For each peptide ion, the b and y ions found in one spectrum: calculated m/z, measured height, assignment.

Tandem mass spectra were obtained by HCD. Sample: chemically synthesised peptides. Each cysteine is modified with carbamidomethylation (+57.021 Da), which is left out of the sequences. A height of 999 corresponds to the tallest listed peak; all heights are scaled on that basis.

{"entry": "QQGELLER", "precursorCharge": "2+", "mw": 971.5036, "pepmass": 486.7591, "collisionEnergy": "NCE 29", "x": [175.119, 257.124, 265.668, 304.162, 417.246, 530.330, 659.372, 716.394, 798.399, 844.452], "abundance": [247, 68, 10, 311, 464, 555, 97, 999, 6, 61], "label": ["y1", "b2", "y4^2", "y2", "y3", "y4", "y5", "y6", "b7", "y7"]}

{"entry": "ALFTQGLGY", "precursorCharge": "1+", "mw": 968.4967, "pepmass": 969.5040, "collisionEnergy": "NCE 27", "x": [182.081, 185.128, 239.103, 332.197, 352.187, 409.208, 433.245, 537.267, 561.303, 618.325, 638.314, 731.409, 785.383, 788.430, 898.467], "abundance": [15, 136, 104, 357, 49, 127, 409, 636, 457, 999, 552, 848, 229, 310, 14], "label": ["y1", "b2", "y2", "b3", "y3", "y4", "b4", "y5", "b5", "b6", "y6", "b7", "y7", "b8", "y8"]}

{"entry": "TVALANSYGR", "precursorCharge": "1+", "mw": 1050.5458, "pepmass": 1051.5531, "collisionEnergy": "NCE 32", "x": [175.119, 272.160, 385.245, 395.204, 456.282, 657.357], "abundance": [777, 999, 592, 415, 332, 436], "label": ["y1", "b3", "b4", "y3", "b5", "b7"]}